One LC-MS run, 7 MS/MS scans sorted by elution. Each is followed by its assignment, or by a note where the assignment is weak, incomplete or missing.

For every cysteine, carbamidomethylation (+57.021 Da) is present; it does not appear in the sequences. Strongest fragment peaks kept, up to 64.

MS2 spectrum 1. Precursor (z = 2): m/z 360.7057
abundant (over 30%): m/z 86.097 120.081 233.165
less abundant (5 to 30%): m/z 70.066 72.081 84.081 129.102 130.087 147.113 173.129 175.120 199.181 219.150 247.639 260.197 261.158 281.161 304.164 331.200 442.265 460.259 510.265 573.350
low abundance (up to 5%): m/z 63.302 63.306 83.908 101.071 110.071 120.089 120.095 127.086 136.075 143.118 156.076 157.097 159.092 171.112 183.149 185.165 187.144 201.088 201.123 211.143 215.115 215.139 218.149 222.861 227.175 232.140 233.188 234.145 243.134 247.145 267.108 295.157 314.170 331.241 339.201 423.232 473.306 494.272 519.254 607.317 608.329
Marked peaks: no assignments
Suggested sequence: unidentified

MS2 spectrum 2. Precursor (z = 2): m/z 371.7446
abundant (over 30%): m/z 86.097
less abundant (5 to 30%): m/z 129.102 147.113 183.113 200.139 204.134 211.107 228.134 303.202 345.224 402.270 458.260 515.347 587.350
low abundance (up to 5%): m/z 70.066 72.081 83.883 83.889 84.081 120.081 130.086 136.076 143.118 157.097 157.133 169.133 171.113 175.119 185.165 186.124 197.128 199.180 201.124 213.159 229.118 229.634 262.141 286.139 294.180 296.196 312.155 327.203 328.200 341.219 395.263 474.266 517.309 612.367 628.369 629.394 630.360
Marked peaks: y1+ (147.113) | y2+ (204.134) | y3+ (303.202) | y4+ (402.270) | y6+ (629.394) | b2+ (228.134) | b3+ (341.219) | y1-H2O+ (129.102) | y1-NH3+ (130.086) | y2-H2O+ (186.124) | y6-NH3+ (612.367) | b2-NH3+ (211.107) | a2+ (200.139) | internal VG (157.097) | internal IV-CO (185.165) | internal IV (213.159) | internal NIV (327.203) | immonium V (72.081) | immonium K-NH3 (84.081) | immonium L/I (86.097)
Suggested sequence: LNIVVGK
Chance of being right: 95%
Other possibilities: none found

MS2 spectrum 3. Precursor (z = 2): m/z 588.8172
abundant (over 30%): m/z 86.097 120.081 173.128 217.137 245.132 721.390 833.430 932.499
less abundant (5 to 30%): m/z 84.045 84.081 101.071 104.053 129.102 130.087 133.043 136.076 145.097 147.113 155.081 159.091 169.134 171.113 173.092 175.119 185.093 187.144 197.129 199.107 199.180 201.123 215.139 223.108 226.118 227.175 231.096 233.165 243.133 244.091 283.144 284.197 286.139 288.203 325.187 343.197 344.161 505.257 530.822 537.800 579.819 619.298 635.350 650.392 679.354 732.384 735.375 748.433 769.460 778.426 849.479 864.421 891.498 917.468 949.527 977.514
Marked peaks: y1+ (175.119) | y2+ (288.203) | y4+ (505.257) | y5+ (619.298) | y6+ (732.384) | y7+ (833.430) | y8+ (932.499) | b2+ (245.132) | a2+ (217.137) | immonium L/I (86.097) | immonium M (104.053) | immonium C(cam) (133.043)
Suggested sequence: LMVTLNGCLR
Chance of being right: 95%
Other possibilities: none found

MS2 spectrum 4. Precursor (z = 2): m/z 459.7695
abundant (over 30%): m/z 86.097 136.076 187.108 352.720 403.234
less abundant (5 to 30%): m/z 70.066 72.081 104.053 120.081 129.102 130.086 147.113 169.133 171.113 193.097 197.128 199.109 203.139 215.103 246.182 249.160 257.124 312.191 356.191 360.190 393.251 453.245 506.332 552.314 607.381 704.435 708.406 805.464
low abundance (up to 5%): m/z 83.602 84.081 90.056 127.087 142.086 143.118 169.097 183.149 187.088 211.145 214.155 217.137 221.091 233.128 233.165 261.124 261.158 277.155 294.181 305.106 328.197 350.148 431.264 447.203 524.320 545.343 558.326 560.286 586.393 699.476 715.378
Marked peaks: y1+ (147.113) | y2+ (246.182) | y3+ (393.251) | y4+ (506.332) | y5+ (607.381) | y6+ (704.435) | y6++ (352.720) | b2+ (215.103) | y1-H2O+ (129.102) | y1-NH3+ (130.086) | a2+ (187.108) | internal VP-CO (169.133) | internal PT-CO (171.113) | internal VP (197.128) | internal PT (199.109) | internal IF-CO (233.165) | internal IF (261.158) | internal PTI-H2O (294.181) | internal PTI (312.191) | internal PTIFV (558.326) | immonium P (70.066) | immonium V (72.081) | immonium K-NH3 (84.081) | immonium L/I (86.097) | immonium F (120.081)
Suggested sequence: DVPTIFVK
Chance of being right: 95%
Other possibilities: none found

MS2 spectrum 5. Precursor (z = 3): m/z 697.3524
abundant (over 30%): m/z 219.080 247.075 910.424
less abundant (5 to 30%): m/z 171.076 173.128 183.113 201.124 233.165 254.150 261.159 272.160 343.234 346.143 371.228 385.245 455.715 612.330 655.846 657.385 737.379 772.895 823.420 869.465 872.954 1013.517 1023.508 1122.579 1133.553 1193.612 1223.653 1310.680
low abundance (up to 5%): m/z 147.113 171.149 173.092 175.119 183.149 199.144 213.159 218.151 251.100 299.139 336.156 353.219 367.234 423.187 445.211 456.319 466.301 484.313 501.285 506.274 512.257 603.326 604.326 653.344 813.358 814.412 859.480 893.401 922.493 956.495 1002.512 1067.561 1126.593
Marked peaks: no assignments
Suggested sequence: no reliable match
Seems to contain ions of: VTAVIPCFPYAR/2 at m/z 697.37, with y1+ (175.119) | b2+ (201.124) | b3+ (272.160) | b4+ (371.228) | b5+ (484.313) | y4+ (506.274) | y5+ (653.344) | y7+ (910.424) | y8+ (1023.508) | y9+ (1122.579) | y10+ (1193.612)

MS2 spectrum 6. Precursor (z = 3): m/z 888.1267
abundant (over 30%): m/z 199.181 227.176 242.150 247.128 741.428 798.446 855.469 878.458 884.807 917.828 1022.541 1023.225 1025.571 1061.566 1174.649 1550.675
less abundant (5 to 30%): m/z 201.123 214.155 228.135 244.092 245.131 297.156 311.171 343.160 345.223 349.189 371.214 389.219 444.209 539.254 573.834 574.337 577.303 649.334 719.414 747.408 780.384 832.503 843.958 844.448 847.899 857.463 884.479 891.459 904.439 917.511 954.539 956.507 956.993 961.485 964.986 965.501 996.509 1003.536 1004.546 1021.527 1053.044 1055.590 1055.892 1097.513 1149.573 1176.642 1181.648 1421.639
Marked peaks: no assignments
Suggested sequence: none found

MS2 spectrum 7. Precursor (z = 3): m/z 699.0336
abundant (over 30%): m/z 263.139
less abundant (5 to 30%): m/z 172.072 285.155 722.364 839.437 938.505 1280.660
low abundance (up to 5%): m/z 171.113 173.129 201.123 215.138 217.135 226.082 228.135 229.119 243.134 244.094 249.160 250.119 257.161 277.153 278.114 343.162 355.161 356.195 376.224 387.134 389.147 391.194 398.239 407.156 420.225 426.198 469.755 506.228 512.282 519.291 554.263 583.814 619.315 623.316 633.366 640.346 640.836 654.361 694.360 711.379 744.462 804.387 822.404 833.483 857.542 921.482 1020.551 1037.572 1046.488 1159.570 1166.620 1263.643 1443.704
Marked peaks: no assignments
Suggested sequence: not identified

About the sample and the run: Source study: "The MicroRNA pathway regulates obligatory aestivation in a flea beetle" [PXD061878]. The sample analysed here came from Psylliodes chrysocephalus. The study asks whether the microRNA pathway regulates obligatory summer dormancy (aestivation) in the cabbage stem flea beetle. Female adults fed dsRNA against Dicer-1 and Drosha, or control dsRNA against GFP, were sampled before aestivation (5 days) and during aestivation (15 days), with controls also at 30 days. Whole-body proteomes were compared by label-free quantification. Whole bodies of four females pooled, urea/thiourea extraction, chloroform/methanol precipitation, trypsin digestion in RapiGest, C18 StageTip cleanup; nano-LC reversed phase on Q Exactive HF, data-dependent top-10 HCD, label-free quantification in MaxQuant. Protein digestion was performed with trypsin. Fragmentation used: HCD.